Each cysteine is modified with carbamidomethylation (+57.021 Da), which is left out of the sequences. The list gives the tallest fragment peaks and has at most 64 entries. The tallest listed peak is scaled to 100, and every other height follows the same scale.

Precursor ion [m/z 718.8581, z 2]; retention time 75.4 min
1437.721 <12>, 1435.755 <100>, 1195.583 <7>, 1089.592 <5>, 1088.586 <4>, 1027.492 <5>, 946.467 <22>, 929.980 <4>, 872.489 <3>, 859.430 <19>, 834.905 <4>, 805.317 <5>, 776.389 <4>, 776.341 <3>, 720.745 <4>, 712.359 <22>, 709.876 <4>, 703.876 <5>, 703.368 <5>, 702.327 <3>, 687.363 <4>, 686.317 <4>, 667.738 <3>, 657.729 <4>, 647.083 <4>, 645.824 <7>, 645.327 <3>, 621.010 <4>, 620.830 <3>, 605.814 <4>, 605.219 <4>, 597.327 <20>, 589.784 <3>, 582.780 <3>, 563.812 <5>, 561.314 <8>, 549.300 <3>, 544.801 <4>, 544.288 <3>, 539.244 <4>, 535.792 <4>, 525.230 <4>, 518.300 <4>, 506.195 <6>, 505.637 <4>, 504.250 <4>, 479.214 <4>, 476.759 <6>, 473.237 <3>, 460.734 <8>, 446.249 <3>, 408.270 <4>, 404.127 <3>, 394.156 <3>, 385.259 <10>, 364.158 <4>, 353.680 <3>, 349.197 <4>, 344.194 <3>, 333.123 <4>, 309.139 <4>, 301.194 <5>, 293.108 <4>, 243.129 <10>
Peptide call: LETFSFDPDPLR
Est. probability: 0.99
Modified residues: none | Monoisotopic mass: 1435.6983 Da | Precursor mass error: +2.3 ppm | Bonds covered: 6 of 11 | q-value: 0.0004 | Neutral mass: 1435.702 Da
Annotated peaks: y6+ 712.359; y8+ 946.467; y5+ 597.327; y7+ 859.430; b2+ 243.129; y3+ 385.259; b4-H2O+ 473.237

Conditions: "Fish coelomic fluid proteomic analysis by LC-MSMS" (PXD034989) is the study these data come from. The protease used was trypsin. The mass spectrometer used for acquisition was timsTOF Pro.